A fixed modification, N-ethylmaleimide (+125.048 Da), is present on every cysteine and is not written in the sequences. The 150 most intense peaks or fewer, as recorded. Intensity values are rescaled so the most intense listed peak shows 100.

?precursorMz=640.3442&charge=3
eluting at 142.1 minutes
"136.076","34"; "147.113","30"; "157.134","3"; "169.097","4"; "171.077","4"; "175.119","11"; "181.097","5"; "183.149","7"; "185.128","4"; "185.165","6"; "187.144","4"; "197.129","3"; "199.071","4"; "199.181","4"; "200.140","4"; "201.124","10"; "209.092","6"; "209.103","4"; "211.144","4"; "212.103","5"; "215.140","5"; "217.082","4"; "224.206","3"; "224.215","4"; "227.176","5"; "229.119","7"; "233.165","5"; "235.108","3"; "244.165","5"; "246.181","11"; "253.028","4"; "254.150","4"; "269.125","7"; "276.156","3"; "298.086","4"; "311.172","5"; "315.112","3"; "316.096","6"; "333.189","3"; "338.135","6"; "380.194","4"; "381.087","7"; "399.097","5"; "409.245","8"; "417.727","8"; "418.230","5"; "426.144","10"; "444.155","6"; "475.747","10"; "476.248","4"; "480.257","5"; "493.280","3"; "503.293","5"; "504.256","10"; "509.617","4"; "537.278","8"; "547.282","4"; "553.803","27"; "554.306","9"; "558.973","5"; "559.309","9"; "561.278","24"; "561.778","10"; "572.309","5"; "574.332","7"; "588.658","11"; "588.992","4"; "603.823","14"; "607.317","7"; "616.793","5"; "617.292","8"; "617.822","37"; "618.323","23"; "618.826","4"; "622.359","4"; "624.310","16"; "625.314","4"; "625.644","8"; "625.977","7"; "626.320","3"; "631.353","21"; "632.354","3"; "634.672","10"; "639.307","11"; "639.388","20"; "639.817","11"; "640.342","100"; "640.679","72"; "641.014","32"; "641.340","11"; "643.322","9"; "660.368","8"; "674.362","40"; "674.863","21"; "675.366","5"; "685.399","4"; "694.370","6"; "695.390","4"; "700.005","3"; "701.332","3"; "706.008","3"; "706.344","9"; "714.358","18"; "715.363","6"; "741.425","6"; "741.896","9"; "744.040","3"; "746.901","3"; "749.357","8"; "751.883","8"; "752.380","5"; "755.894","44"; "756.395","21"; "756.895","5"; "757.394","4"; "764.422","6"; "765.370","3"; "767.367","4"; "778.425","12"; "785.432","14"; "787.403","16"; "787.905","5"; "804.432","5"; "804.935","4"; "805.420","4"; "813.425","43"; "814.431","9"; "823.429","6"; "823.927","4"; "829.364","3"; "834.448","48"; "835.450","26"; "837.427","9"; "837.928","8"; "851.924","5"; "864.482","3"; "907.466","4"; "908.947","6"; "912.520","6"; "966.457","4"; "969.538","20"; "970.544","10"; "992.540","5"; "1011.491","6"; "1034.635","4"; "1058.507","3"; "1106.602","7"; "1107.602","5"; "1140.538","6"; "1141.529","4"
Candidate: unknown

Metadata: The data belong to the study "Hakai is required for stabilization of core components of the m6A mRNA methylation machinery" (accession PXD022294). Source organism: Drosophila melanogaster. Experimental condition: strain: S2R+; material: cells; genotype: control knockdown (lacZ dsRNA). Peptides were generated by digestion with trypsin. The instrument was Q Exactive Plus, and the fragmentation method was HCD.